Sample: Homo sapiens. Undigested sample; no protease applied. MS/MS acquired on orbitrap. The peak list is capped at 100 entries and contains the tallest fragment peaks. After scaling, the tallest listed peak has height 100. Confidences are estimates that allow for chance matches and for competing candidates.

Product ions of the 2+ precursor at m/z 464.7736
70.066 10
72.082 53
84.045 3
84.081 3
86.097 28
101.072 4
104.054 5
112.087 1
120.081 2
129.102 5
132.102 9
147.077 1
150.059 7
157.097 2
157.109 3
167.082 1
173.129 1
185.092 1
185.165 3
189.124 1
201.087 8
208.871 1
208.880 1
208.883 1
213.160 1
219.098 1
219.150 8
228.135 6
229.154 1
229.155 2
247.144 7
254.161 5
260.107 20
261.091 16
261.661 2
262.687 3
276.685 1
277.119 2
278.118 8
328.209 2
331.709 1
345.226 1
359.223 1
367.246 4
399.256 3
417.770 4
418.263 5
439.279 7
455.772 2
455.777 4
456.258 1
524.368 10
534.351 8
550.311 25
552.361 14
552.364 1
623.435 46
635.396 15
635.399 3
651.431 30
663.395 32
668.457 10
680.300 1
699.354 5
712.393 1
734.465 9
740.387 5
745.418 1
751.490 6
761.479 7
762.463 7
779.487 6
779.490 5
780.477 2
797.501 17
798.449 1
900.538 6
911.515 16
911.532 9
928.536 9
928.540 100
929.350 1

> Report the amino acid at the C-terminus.
It is methionine (M).

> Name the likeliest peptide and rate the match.
RPGKIVQM
ID confidence: very high

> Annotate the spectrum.
p at 928.540, V immonium at 72.082, a6 at 623.435, b6 at 651.431, L/I immonium at 86.097, y2-H2O at 260.107, y2-NH3 at 261.091, b5 at 552.361, P immonium at 70.066, a5 at 524.368, b5-H2O at 534.351, y2 at 278.118, b7-NH3 at 762.463, y1 at 150.059, b7-H2O at 761.479, b4 at 439.279, a7 at 751.490, M immonium at 104.054, b2 at 254.161, b7 at 779.490, Q immonium at 101.072, K-NH3 immonium at 84.081, Q-NH3 immonium at 84.045, p-H2O++ at 455.772, R-NH3 immonium at 112.087, p-NH3++ at 456.258, b5++ at 276.685

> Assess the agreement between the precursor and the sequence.
Calc. m/z 464.7735, error +0.3 ppm.

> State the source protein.
Serine/threonine-protein phosphatase PP1-beta catalytic subunit (PPP1CB, P62140), residues 22 to 29.

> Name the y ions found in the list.
y1 and y2.

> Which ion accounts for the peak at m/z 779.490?
mz=779.490; ion=b7; description=the first 7 residues (RPGKIVQ), charge 1+